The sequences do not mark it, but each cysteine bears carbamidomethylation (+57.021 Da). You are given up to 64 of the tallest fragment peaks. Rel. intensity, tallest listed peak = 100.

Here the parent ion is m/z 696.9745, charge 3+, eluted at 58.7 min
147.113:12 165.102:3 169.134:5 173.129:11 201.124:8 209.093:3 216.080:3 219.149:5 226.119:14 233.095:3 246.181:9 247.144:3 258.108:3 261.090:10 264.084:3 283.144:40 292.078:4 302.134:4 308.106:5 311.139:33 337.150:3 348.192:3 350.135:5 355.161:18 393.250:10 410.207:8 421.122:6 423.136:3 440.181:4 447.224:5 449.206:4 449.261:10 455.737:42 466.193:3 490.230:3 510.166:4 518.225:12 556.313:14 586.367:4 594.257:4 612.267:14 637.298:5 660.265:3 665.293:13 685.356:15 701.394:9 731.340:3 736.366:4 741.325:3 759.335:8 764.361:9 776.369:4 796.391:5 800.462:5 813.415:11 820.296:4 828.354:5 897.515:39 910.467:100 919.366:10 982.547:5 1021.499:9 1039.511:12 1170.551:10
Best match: YFVSDFCMEPQEYFVK [secure]
Theoretical neutral mass: 2087.9009 Da
Precursor mass error: +0.4 ppm
Explained intensity: 79%
Protein: Photosystem II extrinsic protein O (psbO, P10549)
Position in protein: 67-82
Taxon: Synechocystis sp.
Observed mass: 2087.902 Da
Stretches of unproven order: Y1-F2, S4-D5
Annotated peaks: 147.11 [y1], 219.15 [internal FV-CO], 226.12 [internal PQ], 233.10 [internal ME-CO], 246.18 [y2], 247.14 [internal FV], 258.11 [internal QE], 261.09 [internal ME], 264.08 [internal CM-CO], 283.14 [a2], 292.08 [internal CM], 302.13 [internal VSD], 308.11 [internal FC], 311.14 [b2], 337.15 [internal EPQ-H2O], 350.14 [internal SDF], 355.16 [internal EPQ], 393.25 [y3], 410.21 [b3], 421.12 [internal CME], 423.14 [internal DFC], 440.18 [internal EYF], 447.22 [y7-NH3++], 449.21 [internal FVSD], 455.74 [y7++], 510.17 [internal SDFC], 518.23 [internal PQEY], 556.31 [y4], 594.26 [b5-H2O], 612.27 [b5], 665.29 [internal PQEYF], 685.36 [y5], 731.34 [a6], 741.33 [b6-H2O], 759.34 [b6], 764.36 [internal PQEYFV], 796.39 [y6-NH3], 813.42 [y6], 910.47 [y7], 919.37 [b7], 1021.50 [y8-H2O], 1039.51 [y8], 1170.55 [y9]
Further peaks fit a co-eluting peptide: TVFVSSSMGPSIPVDINALR (3+, m/z 697.37): 201.12 [b2], 348.19 [b3], 586.37 [y5], 701.39 [y6], 800.46 [y7], 897.52 [y8]

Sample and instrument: Source species: Synechocystis sp. PCC 6803 substr. GT-I. Bead-beating lysis in 8 M urea/TEAB, DTT/CAA reduction-alkylation, Lys-C then trypsin digestion, C18 Sep-Pak cleanup; nanoLC on 50 cm C18 column, 90 min gradient, Q Exactive HF data-dependent Top 8 acquisition. Sample conditions: strain: PCC 6803 substrain GT-I; material: cells; medium: BG-11; setting: turbidostat photobioreactor, artificial day-night light regime, 7% CO2. The peptides come from proteins digested with trypsin. Spectra were recorded on Q Exactive HF using HCD fragmentation.